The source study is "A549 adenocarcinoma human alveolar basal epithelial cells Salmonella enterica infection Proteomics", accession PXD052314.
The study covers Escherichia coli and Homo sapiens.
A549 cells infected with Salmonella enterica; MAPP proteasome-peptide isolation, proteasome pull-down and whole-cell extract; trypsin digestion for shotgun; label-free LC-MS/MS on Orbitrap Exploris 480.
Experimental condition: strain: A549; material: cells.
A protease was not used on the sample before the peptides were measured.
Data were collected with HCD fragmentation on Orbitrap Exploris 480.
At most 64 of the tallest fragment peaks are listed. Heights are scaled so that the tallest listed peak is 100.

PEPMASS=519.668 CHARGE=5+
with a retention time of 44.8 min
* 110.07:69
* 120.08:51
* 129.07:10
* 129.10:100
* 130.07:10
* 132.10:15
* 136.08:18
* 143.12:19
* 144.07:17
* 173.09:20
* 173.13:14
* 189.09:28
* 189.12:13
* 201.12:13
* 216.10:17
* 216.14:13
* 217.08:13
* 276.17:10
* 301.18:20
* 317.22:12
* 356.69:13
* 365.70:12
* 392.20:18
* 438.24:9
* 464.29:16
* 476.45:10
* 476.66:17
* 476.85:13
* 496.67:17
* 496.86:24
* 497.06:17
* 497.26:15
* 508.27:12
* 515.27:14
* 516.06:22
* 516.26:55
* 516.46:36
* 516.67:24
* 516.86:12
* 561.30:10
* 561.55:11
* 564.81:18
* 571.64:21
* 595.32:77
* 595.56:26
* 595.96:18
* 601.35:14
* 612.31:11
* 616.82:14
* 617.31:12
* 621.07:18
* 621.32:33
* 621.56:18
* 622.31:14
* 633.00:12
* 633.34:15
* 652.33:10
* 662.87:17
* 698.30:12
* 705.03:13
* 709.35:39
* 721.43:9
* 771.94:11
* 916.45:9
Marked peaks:
y1 +L: 132.10
y2 +G: 189.12
y3 +K: 317.22
y4 +F: 464.29
y5 +H: 601.35
y5 2+: 301.18
y5 3+: 201.12
y6 2+ +E: 365.70
y8 +GE: 916.45
y9 2+ +L: 515.27
y14 3+: 571.64
y15 3+ +A: 595.32
y16 3+ +I: 633.00
y18 3+ +SE: 705.03
y20 5+ +HK: 476.45
y21 5+ +T: 496.67
b2 +DT: 217.08
b6: 698.30
b16 3+: 622.31
y6-H2O 2+: 356.69
a2: 189.09
prec-H2O 5+: 516.06
prec-NH3 5+: 516.26
int. KS: 216.14
int. FK: 276.17
H immonium: 110.07
F immonium: 120.08
y20 5+ 13C: 476.66
y20 5+ 13C2: 476.85
y21 5+ 13C: 496.86
y21 5+ 13C2: 497.06
y21 5+ 13C3: 497.26
prec-NH3 5+ 13C: 516.46
Proposed peptide: DTHKSEIAHRFKDLGEEHFKGL
Match confidence: almost certain, 99%
Other candidates: nothing close
Modified residues: none
Calculated mass: 2593.3037 Da
Backbone bonds with an ion: 14 of 21
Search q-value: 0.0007
Species: Bos taurus
Measured neutral mass: 2593.304 Da
Stretches of unproven order: H3-K4, S5-E6, H9-D13, G15-E16